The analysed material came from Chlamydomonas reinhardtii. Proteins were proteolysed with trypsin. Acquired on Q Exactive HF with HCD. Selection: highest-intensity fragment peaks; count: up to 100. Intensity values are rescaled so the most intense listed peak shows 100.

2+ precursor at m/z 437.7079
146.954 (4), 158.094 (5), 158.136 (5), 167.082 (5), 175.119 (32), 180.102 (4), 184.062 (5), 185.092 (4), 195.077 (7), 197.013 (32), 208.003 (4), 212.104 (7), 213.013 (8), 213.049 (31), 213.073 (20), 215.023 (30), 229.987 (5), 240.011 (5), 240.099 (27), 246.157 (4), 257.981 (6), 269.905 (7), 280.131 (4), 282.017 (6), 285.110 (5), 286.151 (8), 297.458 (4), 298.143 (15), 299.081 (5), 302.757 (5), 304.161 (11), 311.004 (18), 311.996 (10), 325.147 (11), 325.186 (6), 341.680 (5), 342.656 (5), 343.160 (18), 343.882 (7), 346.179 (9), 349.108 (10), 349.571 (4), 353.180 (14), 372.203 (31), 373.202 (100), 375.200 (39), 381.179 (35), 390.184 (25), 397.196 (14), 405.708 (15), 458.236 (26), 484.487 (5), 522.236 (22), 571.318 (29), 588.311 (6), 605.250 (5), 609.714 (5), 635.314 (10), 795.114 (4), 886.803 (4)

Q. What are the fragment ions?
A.
mz,ion
175.119,y1 +R
304.161,y2 +E
375.200,y3 +A
522.236,y4 +M[Oxidation]
635.314,y5 +L
240.099,b2 +[Gln->pyro-Glu]-QQ
353.180,b3 +L
158.094,y1-17
286.151,y2-18
458.236,y4-64
571.318,y5-64
212.104,a2
325.186,a3
405.708,precursor-64^2

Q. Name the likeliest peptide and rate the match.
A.
1. [Gln->pyro-Glu]-QQLM[Oxidation]AER [secure, 99%]

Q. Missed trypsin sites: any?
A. None.

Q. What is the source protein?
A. PHD-type domain-containing protein (CHLRE_16g694208v5, A0A2K3CSE1), residues 1054 to 1060.

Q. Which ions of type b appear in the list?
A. b2 and b3.